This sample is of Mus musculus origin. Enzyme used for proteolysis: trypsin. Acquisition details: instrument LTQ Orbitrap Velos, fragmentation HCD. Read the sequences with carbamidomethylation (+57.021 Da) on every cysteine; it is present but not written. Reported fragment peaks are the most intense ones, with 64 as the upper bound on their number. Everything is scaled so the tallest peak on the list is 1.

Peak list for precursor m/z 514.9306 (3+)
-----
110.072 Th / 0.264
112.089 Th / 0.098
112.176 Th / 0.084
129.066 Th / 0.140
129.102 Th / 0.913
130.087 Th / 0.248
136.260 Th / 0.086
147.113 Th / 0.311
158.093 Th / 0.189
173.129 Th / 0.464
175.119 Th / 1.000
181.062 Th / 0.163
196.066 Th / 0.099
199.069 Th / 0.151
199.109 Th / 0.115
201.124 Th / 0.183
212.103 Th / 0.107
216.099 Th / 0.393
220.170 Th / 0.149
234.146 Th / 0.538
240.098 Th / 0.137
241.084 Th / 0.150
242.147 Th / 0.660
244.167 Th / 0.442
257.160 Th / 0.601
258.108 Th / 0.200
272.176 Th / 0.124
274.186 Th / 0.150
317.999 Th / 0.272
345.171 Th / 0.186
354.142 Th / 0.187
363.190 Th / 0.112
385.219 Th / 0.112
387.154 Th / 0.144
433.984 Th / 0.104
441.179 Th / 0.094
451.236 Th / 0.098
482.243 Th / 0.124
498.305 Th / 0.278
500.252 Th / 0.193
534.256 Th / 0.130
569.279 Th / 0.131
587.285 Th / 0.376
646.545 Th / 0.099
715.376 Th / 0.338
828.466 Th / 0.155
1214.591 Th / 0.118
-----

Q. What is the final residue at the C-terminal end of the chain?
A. K (lysine).

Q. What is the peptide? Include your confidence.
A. LSQEEQLKSHESK
Match probability: 99%
Other candidates: none found

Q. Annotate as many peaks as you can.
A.
* 147.113 = y1
* 234.146 = y2
* 363.190 = y3
* 500.252 = y4
* 587.285 = y5
* 715.376 = y6
* 828.466 = y7
* 1214.591 = y10
* 201.124 = b2
* 129.102 = y1-H2O
* 130.087 = y1-NH3
* 345.171 = y3-H2O
* 482.243 = y4-H2O
* 173.129 = a2
* 354.142 = int(SHE)
* 387.154 = int(QEE)
* 441.179 = int(SHES)
* 110.072 = H immonium

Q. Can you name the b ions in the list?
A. b2.

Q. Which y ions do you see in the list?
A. y1, y2, y3, y4, y5, y6, y7 and y10.

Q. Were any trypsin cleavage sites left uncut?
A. Missed after K8; count 1.

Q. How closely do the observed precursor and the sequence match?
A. The calculated value is m/z 514.9301, and the resulting error is +0.9 ppm.